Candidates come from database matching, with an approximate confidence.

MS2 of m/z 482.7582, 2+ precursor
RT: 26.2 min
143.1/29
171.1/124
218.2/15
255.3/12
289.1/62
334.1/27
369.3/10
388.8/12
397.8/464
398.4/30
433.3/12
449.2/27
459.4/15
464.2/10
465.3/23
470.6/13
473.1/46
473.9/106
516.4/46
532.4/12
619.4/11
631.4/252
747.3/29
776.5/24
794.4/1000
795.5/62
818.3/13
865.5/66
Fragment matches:
| m/z | ion |
|---|---|
| 218.2 | y(2) |
| 516.4 | y(5) |
| 631.4 | y(6) |
| 794.4 | y(7) |
| 397.8 | y(7)++ |
| 865.5 | y(8) |
| 171.1 | b(2) |
| 334.1 | b(3) |
| 449.2 | b(4) |
| 619.4 | b(6) |
| 747.3 | b(7) |
| 776.5 | y(7)-H2O |
| 143.1 | a(2) |
| 473.9 | parent-H2O++ |
| 795.5 | y(7) M+1 |
Match: VAYN[+0.9840]GLQAK
Match probability: 0.99
Formula: C43H69N11O14
Matched intensity: 89%
Bonds covered: 6 of 8
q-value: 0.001
Residues the ladder does not order: G5-L6, A8-K9

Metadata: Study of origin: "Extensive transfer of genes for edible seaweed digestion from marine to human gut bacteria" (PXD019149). Biological source: Bacteroides thetaiotaomicron. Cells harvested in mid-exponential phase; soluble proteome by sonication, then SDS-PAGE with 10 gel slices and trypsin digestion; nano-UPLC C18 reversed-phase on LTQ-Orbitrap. Sample details: strain: 3731. For digestion, trypsin was used. Instrument: LTQ Orbitrap Classic (fragmentation by CID). Fragment masses are of low resolution, good to about 0.5 m/z.